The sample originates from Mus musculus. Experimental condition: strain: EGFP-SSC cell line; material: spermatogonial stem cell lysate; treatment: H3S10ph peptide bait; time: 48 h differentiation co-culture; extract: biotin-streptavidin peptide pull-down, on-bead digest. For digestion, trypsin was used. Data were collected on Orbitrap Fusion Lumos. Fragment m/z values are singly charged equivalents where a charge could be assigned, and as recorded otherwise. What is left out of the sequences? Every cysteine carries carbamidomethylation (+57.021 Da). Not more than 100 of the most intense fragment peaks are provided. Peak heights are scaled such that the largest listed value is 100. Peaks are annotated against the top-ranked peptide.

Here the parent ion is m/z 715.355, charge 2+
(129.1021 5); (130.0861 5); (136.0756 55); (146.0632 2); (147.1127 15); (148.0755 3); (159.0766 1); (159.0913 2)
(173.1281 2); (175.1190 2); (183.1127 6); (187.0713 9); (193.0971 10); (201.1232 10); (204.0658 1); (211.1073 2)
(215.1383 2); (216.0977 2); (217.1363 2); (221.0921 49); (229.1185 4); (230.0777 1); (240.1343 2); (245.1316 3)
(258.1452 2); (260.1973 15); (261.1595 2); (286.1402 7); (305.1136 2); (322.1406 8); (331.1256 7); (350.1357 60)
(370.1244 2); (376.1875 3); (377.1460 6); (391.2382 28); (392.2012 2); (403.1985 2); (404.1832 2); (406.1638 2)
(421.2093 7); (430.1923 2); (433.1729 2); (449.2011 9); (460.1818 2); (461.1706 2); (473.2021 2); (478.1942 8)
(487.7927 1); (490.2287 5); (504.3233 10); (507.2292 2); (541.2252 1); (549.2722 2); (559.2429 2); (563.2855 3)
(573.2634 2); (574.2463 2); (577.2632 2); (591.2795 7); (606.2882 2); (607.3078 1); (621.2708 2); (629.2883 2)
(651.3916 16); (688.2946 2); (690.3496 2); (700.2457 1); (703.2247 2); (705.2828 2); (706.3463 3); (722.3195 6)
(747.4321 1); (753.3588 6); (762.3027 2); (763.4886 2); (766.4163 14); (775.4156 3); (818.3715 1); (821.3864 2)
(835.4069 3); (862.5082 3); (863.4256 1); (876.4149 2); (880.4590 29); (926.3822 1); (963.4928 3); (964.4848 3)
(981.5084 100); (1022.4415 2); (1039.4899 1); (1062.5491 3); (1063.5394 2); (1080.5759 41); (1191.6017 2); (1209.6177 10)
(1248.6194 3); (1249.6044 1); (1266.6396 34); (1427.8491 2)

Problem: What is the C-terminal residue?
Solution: K (lysine).

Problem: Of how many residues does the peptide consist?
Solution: The peptide has 12 residues.

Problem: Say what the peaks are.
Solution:
- 129.1021: y_1-H2O
- 130.0861: y_1-NH3
- 136.0756: Y immonium
- 147.1127: y_1
- 159.0766: internal GE-CO
- 173.1281: internal VT-CO
- 183.1127: internal VT-H2O
- 187.0713: internal GE
- 193.0971: a_2
- 201.1232: internal VT
- 211.1073: internal EV-H2O
- 216.0977: internal TN
- 217.1363: internal IM-CO
- 221.0921: b_2
- 229.1185: internal EV
- 230.0777: internal ND
- 245.1316: internal IM
- 260.1973: y_2
- 261.1595: internal FI
- 286.1402: internal GEV
- 322.1406: a_3
- 331.1256: internal TND
- 350.1357: b_3
- 376.1875: internal DFI
- 377.1460: internal NDF
- 391.2382: y_3
- 392.2012: internal FIM
- 421.2093: a_4
- 430.1923: internal VTND
- 449.2011: b_4
- 478.1942: internal TNDF
- 490.2287: internal NDFI
- 504.3233: y_4
- 507.2292: internal DFIM
- 651.3916: y_5
- 706.3463: precursor-H2O 2+
- 766.4163: y_6
- 863.4256: y_7-NH3
- 880.4590: y_7
- 926.3822: b_8
- 963.4928: y_8-H2O
- 964.4848: y_8-NH3
- 981.5084: y_8
- 1022.4415: b_9-NH3
- 1063.5394: y_9-NH3
- 1080.5759: y_9
- 1191.6017: y_10-H2O
- 1209.6177: y_10
- 1248.6194: y_11-H2O
- 1249.6044: y_11-NH3
- 1266.6396: y_11

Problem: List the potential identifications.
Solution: YGEVTNDFIMLK
Estimated confidence: 0.99

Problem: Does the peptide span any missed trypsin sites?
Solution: Zero missed sites.

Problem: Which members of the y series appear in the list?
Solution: y1, y2, y3, y4, y5, y6, y7, y8, y9, y10 and y11.

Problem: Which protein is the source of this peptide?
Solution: Large ribosomal subunit protein uL3 (Rpl3, P27659), residues 323 to 334 (shared; other genes: 1).